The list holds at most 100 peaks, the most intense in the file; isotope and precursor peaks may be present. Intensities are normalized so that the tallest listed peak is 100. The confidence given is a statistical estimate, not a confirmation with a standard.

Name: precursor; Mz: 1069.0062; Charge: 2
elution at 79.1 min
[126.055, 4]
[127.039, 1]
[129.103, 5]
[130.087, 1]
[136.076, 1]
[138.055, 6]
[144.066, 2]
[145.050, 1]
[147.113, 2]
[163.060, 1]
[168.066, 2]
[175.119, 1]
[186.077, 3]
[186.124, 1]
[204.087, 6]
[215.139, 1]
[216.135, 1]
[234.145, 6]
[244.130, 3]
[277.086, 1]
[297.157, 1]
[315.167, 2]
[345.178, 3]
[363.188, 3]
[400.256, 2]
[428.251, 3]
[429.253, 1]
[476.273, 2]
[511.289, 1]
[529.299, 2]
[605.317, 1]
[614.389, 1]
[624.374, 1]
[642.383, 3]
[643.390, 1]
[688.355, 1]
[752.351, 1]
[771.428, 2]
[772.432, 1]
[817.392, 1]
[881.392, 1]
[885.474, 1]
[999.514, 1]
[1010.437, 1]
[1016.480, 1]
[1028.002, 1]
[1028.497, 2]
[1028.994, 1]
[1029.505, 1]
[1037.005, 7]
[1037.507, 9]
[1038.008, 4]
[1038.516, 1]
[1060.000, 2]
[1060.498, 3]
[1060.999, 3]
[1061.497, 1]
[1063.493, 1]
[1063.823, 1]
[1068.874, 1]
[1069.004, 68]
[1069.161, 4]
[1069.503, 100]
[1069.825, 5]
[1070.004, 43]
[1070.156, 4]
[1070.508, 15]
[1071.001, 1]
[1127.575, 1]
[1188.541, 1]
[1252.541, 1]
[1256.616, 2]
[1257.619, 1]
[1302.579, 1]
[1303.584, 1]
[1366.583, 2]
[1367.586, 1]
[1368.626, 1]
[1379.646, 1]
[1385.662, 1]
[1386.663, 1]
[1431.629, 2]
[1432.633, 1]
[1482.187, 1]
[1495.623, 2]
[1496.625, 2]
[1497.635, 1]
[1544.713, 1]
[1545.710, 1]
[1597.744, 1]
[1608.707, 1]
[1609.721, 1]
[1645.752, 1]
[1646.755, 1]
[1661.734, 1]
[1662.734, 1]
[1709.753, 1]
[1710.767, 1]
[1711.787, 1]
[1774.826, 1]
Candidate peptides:
1. KGEITIENNQEEM[+15.9949]EIESK 99%
Mods: oxidation on M13; Formula: C87H145N23O37S; Theoretical neutral mass: 2135.9892 Da; Mass error: +4.0 ppm; Intensity explained: 87%; Backbone bonds with an ion: 16 of 17; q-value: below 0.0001; From protein: Hemolin (A0A8R2M820); Protein positions: 904-921; Measured neutral mass: 2135.998 Da; Order not fixed by the main ion series: K1-G2
What each peak is: y1-H2O (129.103), y1-NH3 (130.087), y1 (147.113), b2 (186.124), IT internal (215.139), y2-H2O (216.135), y2 (234.145), EM[+15.9949] internal (277.086), b3-H2O (297.157), b3 (315.167), y3-H2O (345.178), y3 (363.188), a4 (400.256), b4 (428.251), b4 13C (429.253), y4 (476.273), b5-H2O (511.289), b5 (529.299), y5 (605.317), a6 (614.389), b6-H2O (624.374), b6 (642.383), b6 13C (643.390), y6-CH4SO (688.355), y6 (752.351), b7 (771.428), b7 13C (772.432), y7-CH4SO (817.392), y7 (881.392), b8 (885.474), b9 (999.514), y8 (1010.437), p-CH4SO^2 (1037.005), p-CH4SO^2 13C (1037.507), p-CH4SO^2 13C2 (1038.008), p-CH4SO^2 13C3 (1038.516), p-H2O^2 (1060.000), p-NH3^2 (1060.498), p-NH3^2 13C (1060.999), p-NH3^2 13C2 (1061.497), p^2 (1069.004), p^2 13C (1069.503), p^2 13C2 (1070.004), p^2 13C3 (1070.508), b10 (1127.575), y10-CH4SO (1188.541), y10 (1252.541), b11 (1256.616), b11 13C (1257.619), y11-CH4SO (1302.579), y11-CH4SO 13C (1303.584), y11 (1366.583), y11 13C (1367.586), b12-NH3 (1368.626), b12 (1385.662), b12 13C (1386.663), y12-CH4SO (1431.629), y12-CH4SO 13C (1432.633), y12 (1495.623), y12 13C (1496.625), y12 13C2 (1497.635), y13-CH4SO (1544.713), y13-CH4SO 13C (1545.710), b14-CH4SO (1597.744), y13 (1608.707), y13 13C (1609.721), y14-CH4SO (1645.752), y14-CH4SO 13C (1646.755), b14 (1661.734), b14 13C (1662.734), y14 (1709.753), y14 13C (1710.767), b15 (1774.826)

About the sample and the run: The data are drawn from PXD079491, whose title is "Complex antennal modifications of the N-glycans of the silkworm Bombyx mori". Species sampled: Bombyx mori. Silkworm proteins, HILIC-enriched and trypsin-digested in solution (or gel bands in-gel digested), run on an Ultimate 3000 nano-HPLC with PepMap precolumn and a Q Exactive HF by LC-MS/MS. Conditions of this sample: extract: HILIC glycopeptide enrichment, trypsin in-solution digest. Cleaved with trypsin. Acquisition: HCD on Q Exactive HF.